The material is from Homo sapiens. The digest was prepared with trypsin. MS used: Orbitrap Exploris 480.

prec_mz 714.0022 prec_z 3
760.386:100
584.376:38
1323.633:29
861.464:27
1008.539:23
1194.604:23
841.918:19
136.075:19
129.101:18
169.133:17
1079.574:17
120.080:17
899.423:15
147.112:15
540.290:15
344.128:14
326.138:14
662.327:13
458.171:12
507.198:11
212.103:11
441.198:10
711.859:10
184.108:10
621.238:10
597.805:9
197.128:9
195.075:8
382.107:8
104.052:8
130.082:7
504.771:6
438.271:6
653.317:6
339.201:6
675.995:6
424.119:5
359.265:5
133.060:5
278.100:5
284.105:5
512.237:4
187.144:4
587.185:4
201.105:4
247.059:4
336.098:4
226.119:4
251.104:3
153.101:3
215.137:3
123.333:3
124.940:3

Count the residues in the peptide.
The peptide is 18 residues long.

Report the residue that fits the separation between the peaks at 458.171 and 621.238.
The match is tyrosine (Y): gap 163.067, residue mass 163.063.

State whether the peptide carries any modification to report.
Yes, as follows: methylthio (MMTS) blocking on C12.

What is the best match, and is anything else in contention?
NPMDYPVEDAFC(mmts)KPQLVK
Assignment confidence: very high, 99%
Competing matches: none

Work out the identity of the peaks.
147.11: y1
359.27: y3
584.38: y5
861.46: y7
1008.54: y8
504.77: y8++
1079.57: y9
540.29: y9++
1194.60: y10
597.81: y10++
1323.63: y11
662.33: y11++
711.86: y12++
760.39: y13++
841.92: y14++
899.42: y15++
212.10: b2
458.17: b4
621.24: b5
129.10: y1-H2O
653.32: y11-H2O++
195.08: b2-NH3
184.11: a2
169.13: internal PV-CO
197.13: internal PV
226.12: internal PQ
278.10: internal C(mmts)K
339.20: internal PQL
344.13: internal PMD
438.27: internal PQLV
441.20: internal PVED
512.24: internal PVEDA
104.05: immonium M
120.08: immonium F
136.08: immonium Y

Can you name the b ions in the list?
b2, b4 and b5.